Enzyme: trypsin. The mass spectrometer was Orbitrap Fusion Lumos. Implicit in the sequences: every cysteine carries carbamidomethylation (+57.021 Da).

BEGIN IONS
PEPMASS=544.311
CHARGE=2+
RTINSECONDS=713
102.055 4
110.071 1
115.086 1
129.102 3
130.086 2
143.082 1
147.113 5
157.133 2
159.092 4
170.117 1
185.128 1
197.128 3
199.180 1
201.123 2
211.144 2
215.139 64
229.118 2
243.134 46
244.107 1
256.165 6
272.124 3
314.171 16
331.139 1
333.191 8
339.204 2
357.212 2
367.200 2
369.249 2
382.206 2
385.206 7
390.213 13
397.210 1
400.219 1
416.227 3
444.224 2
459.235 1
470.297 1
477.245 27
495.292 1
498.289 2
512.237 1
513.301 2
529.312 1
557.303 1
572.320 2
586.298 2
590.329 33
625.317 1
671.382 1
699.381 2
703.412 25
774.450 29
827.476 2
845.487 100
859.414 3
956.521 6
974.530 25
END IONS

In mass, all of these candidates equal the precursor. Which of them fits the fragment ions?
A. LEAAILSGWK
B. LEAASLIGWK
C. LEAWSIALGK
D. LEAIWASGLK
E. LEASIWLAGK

Which one? A, LEAAILSGWK.

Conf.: very high, 99%
Peaks accounted for:
845.487,y8
215.139,a2
243.134,b2
590.329,y5
774.450,y7
477.245,y4
974.530,y9
703.412,y6
314.171,b3
390.213,y3
333.191,y2
385.206,b4
956.521,y9-18
256.165,internal AAI
147.113,y1
102.055,imm. E
159.092,imm. W
129.102,y1-18
272.124,internal EAA
201.123,internal LS
357.212,a4
827.476,y8-18
369.249,internal AAIL
367.200,b4-18
498.289,b5
572.320,y5-18
157.133,internal AI-28
444.224,internal LSGW
130.086,y1-17
459.235,y4-18
331.139,internal SGW
185.128,internal AI
244.107,internal GW
143.082,internal AA
115.086,internal AA-28
470.297,a5